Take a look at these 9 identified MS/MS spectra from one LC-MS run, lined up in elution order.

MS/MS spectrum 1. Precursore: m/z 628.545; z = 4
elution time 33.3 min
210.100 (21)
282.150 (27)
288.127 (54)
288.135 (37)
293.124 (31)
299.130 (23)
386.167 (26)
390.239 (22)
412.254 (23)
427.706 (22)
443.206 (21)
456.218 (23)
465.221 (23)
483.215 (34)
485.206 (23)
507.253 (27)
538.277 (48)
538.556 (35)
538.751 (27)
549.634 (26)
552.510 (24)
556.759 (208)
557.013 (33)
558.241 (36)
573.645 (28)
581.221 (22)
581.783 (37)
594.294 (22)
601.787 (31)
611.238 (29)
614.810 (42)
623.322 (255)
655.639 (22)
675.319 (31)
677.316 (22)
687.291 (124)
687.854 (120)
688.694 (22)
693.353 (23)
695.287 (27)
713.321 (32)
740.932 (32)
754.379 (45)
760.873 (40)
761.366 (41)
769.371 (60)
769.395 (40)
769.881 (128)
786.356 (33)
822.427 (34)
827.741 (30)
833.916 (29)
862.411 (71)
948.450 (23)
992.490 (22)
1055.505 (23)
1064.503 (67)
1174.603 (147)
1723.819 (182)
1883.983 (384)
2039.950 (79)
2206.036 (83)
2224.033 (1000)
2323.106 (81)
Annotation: 288.135: b3, 390.239: y3, 538.277: y9 2+, 614.810: y11-NH3 2+, 623.322: y11 2+, 677.316: y6, 687.854: y12 2+, 760.873: y13-NH3 2+, 769.395: y13 2+, 833.916: y14 2+, 862.411: y15 2+, 1174.603: y10, 1723.819: y15, 2039.950: y19, 2206.036: y21-H2O, 2224.033: y21, 2323.106: y22
Peptide call: GMVPSGASTGEYEAVELRDGDKSR
How sure: confident
Monoisotopic mass: 2510.1707 Da
Bonds covered: 12 of 23

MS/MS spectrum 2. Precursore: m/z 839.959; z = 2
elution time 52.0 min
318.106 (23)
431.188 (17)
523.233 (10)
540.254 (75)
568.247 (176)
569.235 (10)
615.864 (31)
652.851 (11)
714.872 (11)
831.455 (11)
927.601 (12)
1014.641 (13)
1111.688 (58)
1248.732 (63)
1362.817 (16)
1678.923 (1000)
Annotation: 318.106: b3, 431.188: b4, 540.254: a5, 568.247: b5, 615.864: y12-H2O 2+, 652.851: b13 2+, 831.455: precursor-NH3 2+, 927.601: y9, 1014.641: y10, 1111.688: y11, 1248.732: y12, 1678.923: precursor
Peptide call: MADLHPSAVVIVATVR
How sure: probable
Monoisotopic mass: 1677.9236 Da
Bonds covered: 6 of 15

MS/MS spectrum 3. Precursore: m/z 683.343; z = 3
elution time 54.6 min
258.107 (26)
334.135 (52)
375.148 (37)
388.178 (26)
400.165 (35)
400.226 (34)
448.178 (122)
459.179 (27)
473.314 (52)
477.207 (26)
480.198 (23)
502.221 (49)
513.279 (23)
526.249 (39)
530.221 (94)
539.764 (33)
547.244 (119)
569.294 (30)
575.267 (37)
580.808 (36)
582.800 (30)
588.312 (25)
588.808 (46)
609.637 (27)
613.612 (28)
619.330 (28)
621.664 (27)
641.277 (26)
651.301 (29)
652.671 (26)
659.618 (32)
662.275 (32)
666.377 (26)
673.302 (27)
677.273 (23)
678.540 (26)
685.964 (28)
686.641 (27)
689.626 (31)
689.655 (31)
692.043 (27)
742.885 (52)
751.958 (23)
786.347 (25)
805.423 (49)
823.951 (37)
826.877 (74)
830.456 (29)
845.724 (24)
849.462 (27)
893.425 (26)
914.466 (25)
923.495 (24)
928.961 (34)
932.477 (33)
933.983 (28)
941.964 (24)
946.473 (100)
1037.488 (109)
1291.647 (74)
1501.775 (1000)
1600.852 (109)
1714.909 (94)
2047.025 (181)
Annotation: 334.135: b3, 375.148: internal-DGTT, 448.178: b4, 473.314: y4, 530.221: b5-NH3, 547.244: b5, 588.808: y11 2+, 742.885: y14-NH3 2+, 1291.647: y12, 1501.775: y14, 1600.852: y15, 1714.909: y16
Peptide call: ADFNVPLDGTTITDDGRIK
How sure: probable
Monoisotopic mass: 2047.0222 Da
Bonds covered: 6 of 18

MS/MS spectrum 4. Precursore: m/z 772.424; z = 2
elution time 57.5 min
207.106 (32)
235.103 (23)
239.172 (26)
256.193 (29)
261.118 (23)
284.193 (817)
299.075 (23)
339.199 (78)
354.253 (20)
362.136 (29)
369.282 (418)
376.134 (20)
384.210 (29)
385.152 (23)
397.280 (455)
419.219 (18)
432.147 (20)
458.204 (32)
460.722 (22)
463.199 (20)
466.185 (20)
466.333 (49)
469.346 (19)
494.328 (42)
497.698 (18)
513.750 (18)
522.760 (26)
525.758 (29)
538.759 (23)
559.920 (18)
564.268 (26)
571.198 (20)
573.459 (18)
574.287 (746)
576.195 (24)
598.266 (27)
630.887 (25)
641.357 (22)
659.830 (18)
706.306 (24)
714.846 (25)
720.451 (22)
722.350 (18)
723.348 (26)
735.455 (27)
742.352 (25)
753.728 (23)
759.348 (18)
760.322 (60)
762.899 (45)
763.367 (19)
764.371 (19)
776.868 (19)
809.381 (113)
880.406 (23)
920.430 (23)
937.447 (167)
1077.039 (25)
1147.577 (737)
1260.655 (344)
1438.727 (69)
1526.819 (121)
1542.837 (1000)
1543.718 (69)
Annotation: 284.193: b3, 339.199: internal-PLQ, 369.282: a4, 397.280: b4, 466.333: a5, 494.328: b5, 525.758: y10 2+, 574.287: y11 2+, 722.350: y7, 809.381: y8, 920.430: y9-NH3, 937.447: y9, 1147.577: y11, 1260.655: y12
Peptide call: LGLIPLQSC(cam)SSLGAK
How sure: probable
Monoisotopic mass: 1542.8440 Da
Bonds covered: 6 of 14

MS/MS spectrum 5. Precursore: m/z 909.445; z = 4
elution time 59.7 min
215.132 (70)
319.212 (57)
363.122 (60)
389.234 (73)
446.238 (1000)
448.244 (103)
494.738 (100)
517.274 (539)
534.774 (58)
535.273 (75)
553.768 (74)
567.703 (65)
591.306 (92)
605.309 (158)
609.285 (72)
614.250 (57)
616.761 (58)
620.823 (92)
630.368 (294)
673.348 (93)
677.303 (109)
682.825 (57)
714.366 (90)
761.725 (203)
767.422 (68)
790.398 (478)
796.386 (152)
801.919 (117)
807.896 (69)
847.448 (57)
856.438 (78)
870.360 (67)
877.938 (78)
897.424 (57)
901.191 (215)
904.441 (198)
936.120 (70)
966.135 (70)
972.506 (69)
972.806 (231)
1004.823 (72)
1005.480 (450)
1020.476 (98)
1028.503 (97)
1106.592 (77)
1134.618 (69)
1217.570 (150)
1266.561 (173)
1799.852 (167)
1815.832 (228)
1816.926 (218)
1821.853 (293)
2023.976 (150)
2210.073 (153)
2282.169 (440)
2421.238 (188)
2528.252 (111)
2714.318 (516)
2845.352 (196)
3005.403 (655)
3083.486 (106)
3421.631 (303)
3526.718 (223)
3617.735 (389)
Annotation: 446.238: y4, 494.738: y9-NH3 2+, 517.274: y5, 535.273: b9 2+, 553.768: y10 2+, 591.306: b5, 630.368: y6, 673.348: b6-NH3, 677.303: y12 2+, 790.398: y7, 904.441: y8, 1005.480: y9, 1266.561: y11, 2282.169: b21, 2714.318: b25-NH3, 2845.352: b26, 3005.403: b27
Peptide call: TIVYNVNHQGLTNEDKIISAASC(cam)TTNC(cam)LAPMAK
How sure: probable
Monoisotopic mass: 3633.7589 Da
Bonds covered: 11 of 32

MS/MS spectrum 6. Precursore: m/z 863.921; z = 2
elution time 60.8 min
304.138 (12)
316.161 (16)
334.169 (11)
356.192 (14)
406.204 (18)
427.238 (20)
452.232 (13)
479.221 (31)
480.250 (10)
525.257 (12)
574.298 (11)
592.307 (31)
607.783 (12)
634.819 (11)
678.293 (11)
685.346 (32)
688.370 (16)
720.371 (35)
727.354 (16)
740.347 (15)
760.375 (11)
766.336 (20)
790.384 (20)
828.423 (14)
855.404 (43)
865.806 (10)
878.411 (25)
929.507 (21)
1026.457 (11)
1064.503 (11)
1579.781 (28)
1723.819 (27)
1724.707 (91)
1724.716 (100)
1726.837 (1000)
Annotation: 316.161: b3, 479.221: b4, 574.298: b5-H2O, 592.307: b5, 720.371: b6, 766.336: y7, 790.384: y14 2+, 855.404: precursor-NH3 2+, 1579.781: y14, 1726.837: precursor
Peptide call: FPAYLQQLTMESNGK
How sure: probable
Monoisotopic mass: 1725.8396 Da
Bonds covered: 6 of 14

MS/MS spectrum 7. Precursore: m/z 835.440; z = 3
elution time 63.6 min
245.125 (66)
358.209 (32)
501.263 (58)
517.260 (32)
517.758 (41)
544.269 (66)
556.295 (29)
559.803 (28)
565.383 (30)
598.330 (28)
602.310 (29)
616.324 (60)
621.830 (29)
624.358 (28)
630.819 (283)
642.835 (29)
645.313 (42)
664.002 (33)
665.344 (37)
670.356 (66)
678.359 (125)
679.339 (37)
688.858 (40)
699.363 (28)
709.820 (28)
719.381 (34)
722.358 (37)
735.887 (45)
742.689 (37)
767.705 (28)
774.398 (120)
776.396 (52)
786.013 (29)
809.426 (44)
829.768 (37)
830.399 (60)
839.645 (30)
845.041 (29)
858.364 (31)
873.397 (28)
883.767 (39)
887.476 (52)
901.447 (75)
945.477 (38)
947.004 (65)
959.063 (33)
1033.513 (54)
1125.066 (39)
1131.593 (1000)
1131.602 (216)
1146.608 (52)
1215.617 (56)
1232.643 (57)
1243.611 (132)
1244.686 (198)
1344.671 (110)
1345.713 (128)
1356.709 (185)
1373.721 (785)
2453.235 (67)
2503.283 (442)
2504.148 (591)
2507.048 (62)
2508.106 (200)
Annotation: 245.125: internal-PF, 358.209: internal-LPF, 501.263: y5, 517.260: b10 2+, 517.758: b10 2+ isotope, 602.310: y6, 616.324: b6, 630.819: b12 2+, 678.359: b13-H2O 2+, 699.363: b7-H2O, 735.887: b14 2+, 774.398: y8, 809.426: b15 2+, 829.768: precursor-NH3 3+, 887.476: y9, 901.447: b9-H2O, 1033.513: b10, 1131.602: y11, 1146.608: b11, 1243.611: b12-NH3, 1244.686: y12, 1356.709: b13-NH3, 1373.721: b13
Peptide call: KELSSATTTNINLPFITATAEGPK
How sure: probable
Monoisotopic mass: 2503.3170 Da
Bonds covered: 10 of 23

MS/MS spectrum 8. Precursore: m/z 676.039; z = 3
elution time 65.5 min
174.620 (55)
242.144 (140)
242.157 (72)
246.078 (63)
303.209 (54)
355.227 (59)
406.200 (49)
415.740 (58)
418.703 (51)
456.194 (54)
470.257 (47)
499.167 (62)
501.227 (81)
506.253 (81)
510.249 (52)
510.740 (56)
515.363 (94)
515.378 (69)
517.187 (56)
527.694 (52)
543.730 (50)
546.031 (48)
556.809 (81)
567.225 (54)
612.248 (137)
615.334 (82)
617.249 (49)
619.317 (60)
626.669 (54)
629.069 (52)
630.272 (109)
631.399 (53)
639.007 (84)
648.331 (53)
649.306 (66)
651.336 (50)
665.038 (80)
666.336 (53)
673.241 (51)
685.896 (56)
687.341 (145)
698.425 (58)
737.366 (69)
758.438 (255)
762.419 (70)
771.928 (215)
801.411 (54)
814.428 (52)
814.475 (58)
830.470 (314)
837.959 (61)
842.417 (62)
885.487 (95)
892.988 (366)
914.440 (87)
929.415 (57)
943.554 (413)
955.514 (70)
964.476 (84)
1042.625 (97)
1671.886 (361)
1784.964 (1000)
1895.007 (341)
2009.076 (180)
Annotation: 303.209: y2, 415.740: y7 2+, 515.363: y4, 685.896: y12 2+, 771.928: y14 2+, 830.470: y7, 892.988: y16 2+, 943.554: y8, 1042.625: y9, 1671.886: y15, 1784.964: y16, 1895.007: y17-H2O
Peptide call: IQIEGDTNLVLAEDVLKR
How sure: confident
Monoisotopic mass: 2025.1106 Da
Bonds covered: 9 of 17

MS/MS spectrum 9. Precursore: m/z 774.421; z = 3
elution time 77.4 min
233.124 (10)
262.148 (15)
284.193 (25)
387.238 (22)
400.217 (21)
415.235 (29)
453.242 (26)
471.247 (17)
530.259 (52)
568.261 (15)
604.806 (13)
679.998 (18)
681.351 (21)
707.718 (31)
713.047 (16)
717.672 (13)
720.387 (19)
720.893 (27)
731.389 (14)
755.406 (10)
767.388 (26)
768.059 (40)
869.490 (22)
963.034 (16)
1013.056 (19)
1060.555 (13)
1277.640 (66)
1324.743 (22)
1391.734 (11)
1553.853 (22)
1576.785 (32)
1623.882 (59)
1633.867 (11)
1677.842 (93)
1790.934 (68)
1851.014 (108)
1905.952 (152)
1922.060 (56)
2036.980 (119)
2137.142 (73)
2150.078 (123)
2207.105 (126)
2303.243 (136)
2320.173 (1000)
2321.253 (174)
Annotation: 400.217: b4, 453.242: b5-H2O, 681.351: b7-NH3, 713.047: y19 3+, 720.387: y12 2+, 720.893: y12 2+ isotope, 1060.555: y19-NH3 2+, 1324.743: y11, 1623.882: y14, 1851.014: y16, 1922.060: y17, 2137.142: y19, 2321.253: precursor
Peptide call: AINTANIALDAADRLWIPVQR
How sure: probable
Monoisotopic mass: 2320.2652 Da
Bonds covered: 6 of 20

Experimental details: Proteolysis was carried out with trypsin.